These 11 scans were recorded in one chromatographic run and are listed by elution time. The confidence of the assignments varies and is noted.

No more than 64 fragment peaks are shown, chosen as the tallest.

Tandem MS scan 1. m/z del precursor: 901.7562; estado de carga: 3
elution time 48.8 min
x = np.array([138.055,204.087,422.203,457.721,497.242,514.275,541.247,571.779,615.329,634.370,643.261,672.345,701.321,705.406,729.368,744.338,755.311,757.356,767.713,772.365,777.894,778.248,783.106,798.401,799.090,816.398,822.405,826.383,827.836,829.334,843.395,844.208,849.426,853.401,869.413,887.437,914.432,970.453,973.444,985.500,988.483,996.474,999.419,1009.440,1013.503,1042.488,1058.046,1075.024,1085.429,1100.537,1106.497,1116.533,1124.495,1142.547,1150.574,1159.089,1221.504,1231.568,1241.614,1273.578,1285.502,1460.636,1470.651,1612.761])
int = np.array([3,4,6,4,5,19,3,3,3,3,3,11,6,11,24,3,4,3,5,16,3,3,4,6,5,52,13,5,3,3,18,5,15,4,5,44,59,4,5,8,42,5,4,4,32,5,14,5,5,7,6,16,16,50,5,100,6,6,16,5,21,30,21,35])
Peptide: QRGETEAAAVEVNDDQTASGGTPQGGR isolated at M+2 (confidence 0.98)
Matched intensity: 54% | Order not shown by the fragments: Q1-E6, N13-D14, P23-R27
Interpreted peaks:
y5 514.275
y6 615.329
y7 672.345
y8 729.368
y9 816.398
y10 887.437
y11 988.483
y12 1116.533
y13 1231.568
y15 1460.636
b6 701.321
b7 772.365
b8 843.395
b8^2 422.203
b9 914.432
b9^2 457.721
b10 1013.503
b11 1142.547
b11^2 571.779
b12 1241.614
y5-17 497.242
b10-17 996.474

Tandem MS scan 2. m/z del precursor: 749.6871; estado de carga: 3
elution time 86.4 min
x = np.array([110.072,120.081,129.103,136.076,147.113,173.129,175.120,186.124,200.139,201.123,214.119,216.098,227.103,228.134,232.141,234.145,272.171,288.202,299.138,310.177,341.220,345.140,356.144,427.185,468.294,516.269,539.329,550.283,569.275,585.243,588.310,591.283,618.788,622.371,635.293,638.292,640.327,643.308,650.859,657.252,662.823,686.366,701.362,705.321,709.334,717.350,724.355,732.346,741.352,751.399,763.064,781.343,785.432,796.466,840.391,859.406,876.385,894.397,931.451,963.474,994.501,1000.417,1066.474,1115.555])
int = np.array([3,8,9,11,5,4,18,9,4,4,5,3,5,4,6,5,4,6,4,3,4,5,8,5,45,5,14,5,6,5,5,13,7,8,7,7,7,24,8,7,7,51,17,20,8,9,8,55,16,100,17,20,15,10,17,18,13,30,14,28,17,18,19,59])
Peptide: NVFSEGAPEEASDQVM[+15.9949]APPVR isolated at M+1 (confidence 0.90)
Matched intensity: 30% | Order not shown by the fragments: N1-V2, F3-A7, P8-A11, S12-Q14, P19-V20
Interpreted peaks:
y1 175.120
y3^2 186.124
y4 468.294
y5 539.329
y6 686.366
y7 785.432
y10 1115.555
b2 214.119
b7 705.321
y6-64 622.371
internal-SEGA 345.140
internal-PEE 356.144
internal-APEE 427.185
imm(F) 120.081

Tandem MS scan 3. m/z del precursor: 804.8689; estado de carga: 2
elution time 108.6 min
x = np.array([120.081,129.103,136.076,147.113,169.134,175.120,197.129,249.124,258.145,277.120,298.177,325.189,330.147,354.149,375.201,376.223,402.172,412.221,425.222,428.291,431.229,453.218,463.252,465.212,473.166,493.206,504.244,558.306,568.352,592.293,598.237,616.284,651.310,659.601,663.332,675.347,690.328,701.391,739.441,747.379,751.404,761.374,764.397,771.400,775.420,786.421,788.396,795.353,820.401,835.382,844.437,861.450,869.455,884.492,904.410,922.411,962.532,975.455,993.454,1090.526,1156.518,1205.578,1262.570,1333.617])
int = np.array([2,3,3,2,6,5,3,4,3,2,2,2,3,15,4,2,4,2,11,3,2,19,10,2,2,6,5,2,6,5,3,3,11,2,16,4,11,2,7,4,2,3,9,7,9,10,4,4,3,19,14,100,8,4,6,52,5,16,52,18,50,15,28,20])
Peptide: C[+39.9949]LPVYASGDAESTQK (confidence 0.70)
Interpreted peaks:
y1 147.113
y3 376.223
y4 463.252
y5 592.293
y6 663.332
y8 835.382
y9 922.411
y10 993.454
y11 1156.518
b3 354.149
b4 453.218
b5 616.284
y1-18 129.103
y2-17 258.145
y9-18 904.410
a4 425.222
internal-PV-28 169.134
internal-PV 197.129
internal-PVYA 431.229
imm(Y) 136.076

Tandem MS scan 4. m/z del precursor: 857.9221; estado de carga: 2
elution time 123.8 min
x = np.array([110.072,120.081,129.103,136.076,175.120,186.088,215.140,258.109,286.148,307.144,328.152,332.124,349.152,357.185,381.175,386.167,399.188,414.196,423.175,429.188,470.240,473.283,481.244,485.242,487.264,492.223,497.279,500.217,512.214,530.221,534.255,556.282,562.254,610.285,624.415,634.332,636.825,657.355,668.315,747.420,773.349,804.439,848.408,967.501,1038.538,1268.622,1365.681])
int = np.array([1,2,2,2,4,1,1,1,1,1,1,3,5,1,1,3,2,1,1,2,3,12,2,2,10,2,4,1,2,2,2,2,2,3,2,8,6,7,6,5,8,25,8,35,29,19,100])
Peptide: QGYPTEAYGLFPSQR isolated at M+1 (confidence 0.99)
Matched intensity: 78% | Order not shown by the fragments: Q1-G2, T5-E6, P12-Q14
Interpreted peaks:
y1 175.120
y4 487.264
y5 634.332
y6 747.420
y7 804.439
y8 967.501
y9 1038.538
y11 1268.622
y12 1365.681
b2 186.088
b3 349.152
y2-17 286.148
y4-17 470.240
b3-17 332.124
b5-17 530.221
precursor-18^2 848.408
internal-PTE 328.152
internal-PTEA 399.188
internal-YGLF 481.244
internal-PTEAY 562.254
imm(F) 120.081
imm(Y) 136.076

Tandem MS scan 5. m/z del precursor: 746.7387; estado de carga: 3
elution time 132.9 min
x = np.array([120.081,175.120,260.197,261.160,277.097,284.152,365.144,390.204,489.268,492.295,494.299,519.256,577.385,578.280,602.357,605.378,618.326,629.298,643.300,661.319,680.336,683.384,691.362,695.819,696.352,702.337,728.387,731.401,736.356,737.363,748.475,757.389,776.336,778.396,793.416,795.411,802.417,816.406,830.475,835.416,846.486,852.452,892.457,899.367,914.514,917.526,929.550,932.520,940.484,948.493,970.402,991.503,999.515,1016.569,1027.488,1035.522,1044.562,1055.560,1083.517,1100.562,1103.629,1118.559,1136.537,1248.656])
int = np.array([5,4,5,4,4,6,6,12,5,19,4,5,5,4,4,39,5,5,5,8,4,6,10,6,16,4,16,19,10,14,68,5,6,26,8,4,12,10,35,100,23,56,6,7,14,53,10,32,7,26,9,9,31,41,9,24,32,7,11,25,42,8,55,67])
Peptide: LGHLALPETPATSIGSGSEASLK isolated at M+2 (confidence 0.90)
Matched intensity: 28% | Order not shown by the fragments: L1-A5, P7-T9, P10-T12, G17-S21, L22-K23
Interpreted peaks:
y2 260.197
y7 691.362
y8 778.396
y9 835.416
y10 948.493
y11 1035.522
y17^2 816.406
b5 492.295
b6 605.378
b9 932.520
y12-18 1118.559
b9-18 914.514
a6 577.385

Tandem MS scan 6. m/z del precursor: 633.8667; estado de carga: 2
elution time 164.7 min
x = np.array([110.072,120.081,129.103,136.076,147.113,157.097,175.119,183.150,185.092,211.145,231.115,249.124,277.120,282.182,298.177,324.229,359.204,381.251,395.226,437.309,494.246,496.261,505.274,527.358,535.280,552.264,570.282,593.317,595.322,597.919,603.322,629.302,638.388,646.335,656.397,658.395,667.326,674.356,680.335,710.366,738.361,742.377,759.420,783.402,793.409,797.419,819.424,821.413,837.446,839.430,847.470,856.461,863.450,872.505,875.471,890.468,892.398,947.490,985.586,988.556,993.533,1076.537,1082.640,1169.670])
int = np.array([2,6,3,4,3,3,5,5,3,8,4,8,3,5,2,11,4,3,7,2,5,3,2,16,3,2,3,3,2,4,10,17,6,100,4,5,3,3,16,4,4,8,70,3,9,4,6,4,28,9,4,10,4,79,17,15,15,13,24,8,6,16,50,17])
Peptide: PSPLLLPTC[+57.0215]LR (confidence 0.99)
Matched intensity: 53% | Order not shown by the fragments: P7-L10
Interpreted peaks:
y1 175.119
y5 646.335
y6 759.420
y7 872.505
y8 985.586
y9 1082.640
y10 1169.670
b2 185.092
b4 395.226
a2 157.097
internal-PL-28 183.150
internal-PL 211.145
internal-SPL 298.177
internal-PLL 324.229

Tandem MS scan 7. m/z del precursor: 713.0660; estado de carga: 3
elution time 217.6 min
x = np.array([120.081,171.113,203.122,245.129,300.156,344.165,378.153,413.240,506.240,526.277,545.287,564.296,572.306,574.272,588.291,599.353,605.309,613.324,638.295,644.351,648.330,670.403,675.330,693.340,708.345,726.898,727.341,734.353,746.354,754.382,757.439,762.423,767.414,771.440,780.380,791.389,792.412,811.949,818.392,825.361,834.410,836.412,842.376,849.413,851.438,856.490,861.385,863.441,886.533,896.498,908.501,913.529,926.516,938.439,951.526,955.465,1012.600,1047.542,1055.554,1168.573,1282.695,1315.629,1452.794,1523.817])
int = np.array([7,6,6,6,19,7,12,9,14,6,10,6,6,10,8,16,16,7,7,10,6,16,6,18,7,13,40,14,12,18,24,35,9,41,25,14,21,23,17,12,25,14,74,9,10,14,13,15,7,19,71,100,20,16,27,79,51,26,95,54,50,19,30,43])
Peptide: VASSGLVAGINLFHTAPEVVR (confidence 0.90)
Matched intensity: 32% | Order not shown by the fragments: V1-A2, S3-L6, G9-I10, N11-L12, T15-A16, P17-R21
Interpreted peaks:
y5 599.353
y7 771.440
y8 908.501
y9 1055.554
y11 1282.695
y13 1452.794
y13^2 726.898
y14 1523.817
y14^2 762.423
y15^2 811.949
b2 171.113
b11-18 951.526
imm(F) 120.081

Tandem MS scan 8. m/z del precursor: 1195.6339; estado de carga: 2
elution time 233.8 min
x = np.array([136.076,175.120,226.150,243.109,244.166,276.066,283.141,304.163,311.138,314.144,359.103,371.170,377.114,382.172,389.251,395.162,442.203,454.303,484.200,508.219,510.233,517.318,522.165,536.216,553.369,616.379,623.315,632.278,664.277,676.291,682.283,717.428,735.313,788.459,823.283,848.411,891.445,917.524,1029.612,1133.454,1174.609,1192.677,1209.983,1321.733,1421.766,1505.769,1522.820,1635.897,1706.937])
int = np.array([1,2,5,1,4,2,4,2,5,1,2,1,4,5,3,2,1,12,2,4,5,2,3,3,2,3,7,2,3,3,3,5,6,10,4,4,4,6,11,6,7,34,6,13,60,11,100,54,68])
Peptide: YFAGNQALTTQYLQATVQTLR isolated at M+3 (confidence 0.90) / YFAGN[+0.9840]QALTTQYLQATVQTLR isolated at M+2 (confidence 0.05)
Matched intensity: 77% | Order not shown by the fragments: Y1-F2, G4-Q6, T10-Q11, L13-Q14, T19-L20
Interpreted peaks for the leading candidate:
y1 175.120
y3 389.251
y4 517.318
y5 616.379
y6 717.428
y7 788.459
y9 1029.612
y10 1192.677
y12 1421.766
y13 1522.820
y14 1635.897
y15 1706.937
b2 311.138
b3 382.172
y13-17 1505.769
b5-17 536.216
b6-17 664.277
b7-17 735.313
a2 283.141
internal-NQ 243.109
internal-NQA 314.144
internal-AGNQ 371.170
imm(Y) 136.076

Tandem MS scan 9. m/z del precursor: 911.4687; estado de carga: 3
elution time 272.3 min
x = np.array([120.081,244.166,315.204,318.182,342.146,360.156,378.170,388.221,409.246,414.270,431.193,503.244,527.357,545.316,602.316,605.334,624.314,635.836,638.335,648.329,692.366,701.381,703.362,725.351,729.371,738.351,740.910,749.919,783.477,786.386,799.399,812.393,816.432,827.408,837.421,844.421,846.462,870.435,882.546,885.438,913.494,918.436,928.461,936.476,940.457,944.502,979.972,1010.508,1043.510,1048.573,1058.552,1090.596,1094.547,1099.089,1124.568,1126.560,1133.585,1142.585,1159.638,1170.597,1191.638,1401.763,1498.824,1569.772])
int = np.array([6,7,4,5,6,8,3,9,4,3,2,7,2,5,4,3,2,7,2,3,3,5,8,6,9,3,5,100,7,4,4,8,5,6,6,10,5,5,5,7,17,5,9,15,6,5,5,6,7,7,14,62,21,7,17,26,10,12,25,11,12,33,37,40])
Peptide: ETFASTASQLHSN[+0.9840]VVNYVQQIVAPK (confidence 0.85)
Matched intensity: 14% | Order not shown by the fragments: E1-F3, A4-S5, A7-V15, N16-Y17, P24-K25
Interpreted peaks:
y2 244.166
y3 315.204
y4 414.270
y5 527.357
y7 783.477
y8 882.546
y10 1159.638
y19^2 1048.573
y20^2 1099.089
b3 378.170
y21-18^2 1133.585
b3-18 360.156
b4-18 431.193
imm(F) 120.081

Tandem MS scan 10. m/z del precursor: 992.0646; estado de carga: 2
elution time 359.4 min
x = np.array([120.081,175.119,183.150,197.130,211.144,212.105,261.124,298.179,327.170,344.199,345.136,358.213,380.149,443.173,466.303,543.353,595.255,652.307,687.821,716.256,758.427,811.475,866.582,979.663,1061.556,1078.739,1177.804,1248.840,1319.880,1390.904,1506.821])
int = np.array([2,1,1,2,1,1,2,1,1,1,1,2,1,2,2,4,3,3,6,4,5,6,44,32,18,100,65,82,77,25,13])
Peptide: GSEASC[+57.0215]AAAVVLPAALLLLR isolated at M+1 (confidence 0.90)
Matched intensity: 85% | Order not shown by the fragments: G1-A4, S5-C6, P13-L19
Interpreted peaks:
y1 175.119
y8 866.582
y9 979.663
y10 1078.739
y11 1177.804
y12 1248.840
y13 1319.880
y14 1390.904
b4 345.136
internal-LP-28 183.150
internal-LP 211.144
internal-PAALL 466.303

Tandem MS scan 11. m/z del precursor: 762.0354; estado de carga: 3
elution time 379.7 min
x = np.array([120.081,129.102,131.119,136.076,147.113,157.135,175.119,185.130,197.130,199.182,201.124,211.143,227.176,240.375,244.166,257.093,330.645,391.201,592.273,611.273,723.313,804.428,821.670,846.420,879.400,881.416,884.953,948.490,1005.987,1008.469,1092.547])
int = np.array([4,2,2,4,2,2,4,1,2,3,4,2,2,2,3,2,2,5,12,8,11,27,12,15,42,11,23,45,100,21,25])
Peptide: LC[+57.0215]DGAIIVIDALEGVMSNTDR + a sodium ion in place of a proton (+21.982 Da) (site open) (confidence 0.40)
Interpreted peaks:
y1 175.119
y3 391.201
y5 592.273
y6 723.313
y8 879.400
y18^2 948.490
y19^2 1005.987
b10 1092.547
internal-AI-28 157.135
internal-AI 185.130
internal-II-28 199.182
internal-II 227.176

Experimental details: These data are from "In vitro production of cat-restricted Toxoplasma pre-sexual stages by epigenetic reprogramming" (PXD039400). Organisms in this study: Homo sapiens and Toxoplasma gondii RH. Infected human fibroblasts were lysed in cell lysis buffer. Proteins were stacked on a NuPAGE gel and digested in-gel with trypsin. NanoLC-MS/MS used a 200 cm µPAC column, a 360-min gradient and a Q Exactive HF. Sample conditions: strain: RH AP2XII-1 mAID / AP2XI-2 mAID; material: infected human foreskin fibroblast cells; genotype: AP2XII-1 and AP2XI-2 conditional double knockdown (auxin-inducible degron); treatment: indole-3-acetic acid (AP2 depletion); time: 48 h; medium: DMEM with 10% fetal bovine serum. The protease here was trypsin. Instrument | Q Exactive HF.